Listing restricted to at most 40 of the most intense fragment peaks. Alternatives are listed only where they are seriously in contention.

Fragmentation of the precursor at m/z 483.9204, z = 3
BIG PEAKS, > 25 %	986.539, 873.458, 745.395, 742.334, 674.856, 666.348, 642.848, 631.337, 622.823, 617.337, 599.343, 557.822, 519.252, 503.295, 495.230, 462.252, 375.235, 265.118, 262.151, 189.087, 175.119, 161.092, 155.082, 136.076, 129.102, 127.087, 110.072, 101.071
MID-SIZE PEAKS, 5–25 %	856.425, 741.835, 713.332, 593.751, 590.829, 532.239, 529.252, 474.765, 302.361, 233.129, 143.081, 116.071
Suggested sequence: TSM[Oxidation]KIQQNQSIR
Confidence in the match: 0.99
Molecular formula: C58H104N20O21S; Monoisotopic mass: 1448.7406 Da; Precursor error: -0.8 ppm; Share of listed intensity explained: 51%; Cleavages seen: 10 of 11; Protein match: Rho-associated protein kinase 2 (ROCK2, O75116); Location: 1365-1376; Species: Homo sapiens; Precursor neutral mass: 1448.739 Da; Order not fixed by the main ion series: S10-I11
Interpreted peaks:
101.071,imm Q
161.092,a_2
175.119,y_1
189.087,b_2
375.235,y_3
503.295,y_4
557.822,y_9 2+
599.343,y_10-CH4SO 2+
617.337,y_5
622.823,y_10-NH3 2+
631.337,y_10 2+
666.348,y_11-NH3 2+
674.856,y_11 2+
745.395,y_6
856.425,y_7-NH3
873.458,y_7
986.539,y_8

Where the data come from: Sample species: Homo sapiens. Peptides were produced with trypsin as the protease. Spectra were acquired by HCD fragmentation.